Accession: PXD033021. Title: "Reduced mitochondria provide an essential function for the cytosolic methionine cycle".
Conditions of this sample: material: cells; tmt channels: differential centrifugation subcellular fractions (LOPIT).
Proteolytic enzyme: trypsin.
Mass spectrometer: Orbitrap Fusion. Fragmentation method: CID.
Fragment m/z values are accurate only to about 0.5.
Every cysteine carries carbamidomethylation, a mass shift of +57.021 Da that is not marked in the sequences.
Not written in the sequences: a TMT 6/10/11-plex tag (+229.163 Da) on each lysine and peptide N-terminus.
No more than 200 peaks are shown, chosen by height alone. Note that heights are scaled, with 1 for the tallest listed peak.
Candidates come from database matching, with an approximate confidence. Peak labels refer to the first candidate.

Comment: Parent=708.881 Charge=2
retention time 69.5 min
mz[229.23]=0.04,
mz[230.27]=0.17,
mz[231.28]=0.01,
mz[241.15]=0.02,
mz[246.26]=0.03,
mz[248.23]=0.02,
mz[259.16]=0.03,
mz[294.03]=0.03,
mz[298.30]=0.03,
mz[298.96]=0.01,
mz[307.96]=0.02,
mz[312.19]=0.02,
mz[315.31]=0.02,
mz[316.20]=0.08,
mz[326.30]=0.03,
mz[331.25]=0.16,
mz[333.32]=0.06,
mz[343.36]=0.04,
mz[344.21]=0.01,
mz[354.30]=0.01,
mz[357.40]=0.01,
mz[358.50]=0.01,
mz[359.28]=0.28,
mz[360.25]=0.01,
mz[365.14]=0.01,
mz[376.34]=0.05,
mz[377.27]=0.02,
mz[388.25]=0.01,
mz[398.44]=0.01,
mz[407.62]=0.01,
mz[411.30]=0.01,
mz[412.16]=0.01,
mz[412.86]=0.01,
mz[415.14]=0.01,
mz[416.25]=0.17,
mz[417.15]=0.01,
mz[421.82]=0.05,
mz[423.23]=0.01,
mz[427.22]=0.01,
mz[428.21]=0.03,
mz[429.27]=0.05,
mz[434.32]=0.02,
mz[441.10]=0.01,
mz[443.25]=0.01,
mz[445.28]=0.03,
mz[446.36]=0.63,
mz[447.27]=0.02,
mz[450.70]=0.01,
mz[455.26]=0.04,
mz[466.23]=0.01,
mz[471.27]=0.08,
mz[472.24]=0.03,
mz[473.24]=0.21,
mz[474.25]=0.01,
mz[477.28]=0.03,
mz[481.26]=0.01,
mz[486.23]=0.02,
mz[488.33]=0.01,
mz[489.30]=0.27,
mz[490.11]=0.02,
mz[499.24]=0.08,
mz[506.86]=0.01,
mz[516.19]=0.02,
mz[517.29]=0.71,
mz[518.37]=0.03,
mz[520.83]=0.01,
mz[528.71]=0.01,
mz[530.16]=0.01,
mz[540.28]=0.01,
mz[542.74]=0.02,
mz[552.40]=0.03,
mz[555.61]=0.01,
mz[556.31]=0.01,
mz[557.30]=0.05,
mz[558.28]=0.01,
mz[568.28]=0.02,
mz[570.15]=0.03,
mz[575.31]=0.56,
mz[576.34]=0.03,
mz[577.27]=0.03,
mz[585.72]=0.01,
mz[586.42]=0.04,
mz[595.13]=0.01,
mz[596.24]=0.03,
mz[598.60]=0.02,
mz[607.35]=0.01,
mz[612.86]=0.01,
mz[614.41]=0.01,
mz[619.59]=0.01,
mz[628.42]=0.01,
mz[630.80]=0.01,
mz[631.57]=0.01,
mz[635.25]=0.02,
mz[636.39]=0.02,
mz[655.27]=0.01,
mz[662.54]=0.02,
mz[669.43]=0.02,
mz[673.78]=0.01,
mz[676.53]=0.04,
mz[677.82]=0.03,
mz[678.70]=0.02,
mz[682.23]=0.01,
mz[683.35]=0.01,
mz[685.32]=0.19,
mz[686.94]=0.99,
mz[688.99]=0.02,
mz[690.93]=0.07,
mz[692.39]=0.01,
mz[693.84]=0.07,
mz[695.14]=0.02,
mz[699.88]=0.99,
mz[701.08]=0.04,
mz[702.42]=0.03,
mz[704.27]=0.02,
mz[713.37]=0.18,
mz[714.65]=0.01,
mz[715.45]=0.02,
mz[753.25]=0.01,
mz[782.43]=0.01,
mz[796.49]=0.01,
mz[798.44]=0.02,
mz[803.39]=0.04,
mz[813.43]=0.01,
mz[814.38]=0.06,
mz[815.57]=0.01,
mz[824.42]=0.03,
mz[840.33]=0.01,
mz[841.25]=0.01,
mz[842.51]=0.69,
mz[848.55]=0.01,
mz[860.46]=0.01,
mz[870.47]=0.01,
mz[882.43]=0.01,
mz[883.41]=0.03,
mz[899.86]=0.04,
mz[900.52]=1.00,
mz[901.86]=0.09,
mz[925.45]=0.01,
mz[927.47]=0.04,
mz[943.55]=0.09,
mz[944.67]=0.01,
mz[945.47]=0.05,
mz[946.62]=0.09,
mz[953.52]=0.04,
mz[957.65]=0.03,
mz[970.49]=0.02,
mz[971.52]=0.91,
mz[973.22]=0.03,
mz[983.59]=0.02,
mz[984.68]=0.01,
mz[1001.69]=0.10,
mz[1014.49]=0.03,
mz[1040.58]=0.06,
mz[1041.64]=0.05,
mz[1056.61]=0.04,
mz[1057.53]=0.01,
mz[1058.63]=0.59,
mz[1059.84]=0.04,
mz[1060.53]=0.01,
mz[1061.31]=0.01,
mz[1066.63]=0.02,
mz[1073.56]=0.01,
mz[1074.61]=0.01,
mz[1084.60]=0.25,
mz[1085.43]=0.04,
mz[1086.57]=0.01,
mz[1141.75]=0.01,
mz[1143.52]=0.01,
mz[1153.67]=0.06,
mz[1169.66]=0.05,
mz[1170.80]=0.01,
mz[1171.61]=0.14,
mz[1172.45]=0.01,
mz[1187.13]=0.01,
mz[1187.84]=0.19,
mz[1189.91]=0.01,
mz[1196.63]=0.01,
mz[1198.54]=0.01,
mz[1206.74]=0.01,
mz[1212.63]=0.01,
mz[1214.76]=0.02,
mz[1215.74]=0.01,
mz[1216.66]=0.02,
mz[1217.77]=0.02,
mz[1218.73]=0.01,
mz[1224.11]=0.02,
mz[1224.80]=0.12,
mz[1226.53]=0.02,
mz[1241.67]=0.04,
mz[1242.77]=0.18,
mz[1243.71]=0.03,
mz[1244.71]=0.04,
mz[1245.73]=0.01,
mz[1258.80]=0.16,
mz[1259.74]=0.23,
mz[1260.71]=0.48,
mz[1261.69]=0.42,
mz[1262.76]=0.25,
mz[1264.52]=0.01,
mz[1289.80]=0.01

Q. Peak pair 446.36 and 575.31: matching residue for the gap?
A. Gap of 128.95 observed, consistent with residue mass 129.04 for glutamate (E).

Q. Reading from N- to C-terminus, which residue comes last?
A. R, arginine.

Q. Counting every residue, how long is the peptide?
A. 11 residues long.

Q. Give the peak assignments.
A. 246.26 y2, 333.32 y3, 446.36 y4, 575.31 y5, 803.39 y7, 900.52 y8, 1001.69 y9, 1058.63 y10, 359.28 b1, 416.25 b2, 517.29 b3, 713.37 b5, 842.51 b6, 971.52 b7, 1084.60 b8, 1171.61 b9, 1242.77 b10, 229.23 y2-NH3, 316.20 y3-NH3, 429.27 y4-NH3, 557.30 y5-H2O, 983.59 y9-H2O, 1040.58 y10-H2O, 499.24 b3-H2O, 824.42 b6-H2O, 953.52 b7-H2O, 1153.67 b9-H2O, 1224.80 b10-H2O, 331.25 a1, 489.30 a3, 586.42 a4, 943.55 a7, 1056.61 a8, 699.88 p-H2O++, 360.25 b1 isotope, 417.15 b2 isotope, 447.27 y4 isotope, 518.37 b3 isotope, 558.28 y5-H2O isotope, 576.34 y5 isotope, 984.68 y9-H2O isotope, 1085.43 b8 isotope, 1172.45 b9 isotope, 1243.71 b10 isotope

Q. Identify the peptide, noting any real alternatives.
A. EGTPVEEISAR (confidence 99%)

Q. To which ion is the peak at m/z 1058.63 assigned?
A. m/z 1058.63, ion y10, the last 10 residues (GTPVEEISAR), charge 1+.

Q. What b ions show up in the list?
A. b1, b2, b3, b5, b6, b7, b8, b9 and b10.

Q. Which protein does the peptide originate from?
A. EIF5-mimic protein (PAPYR_8504, A0ABQ8UFZ7), residues 275 to 285.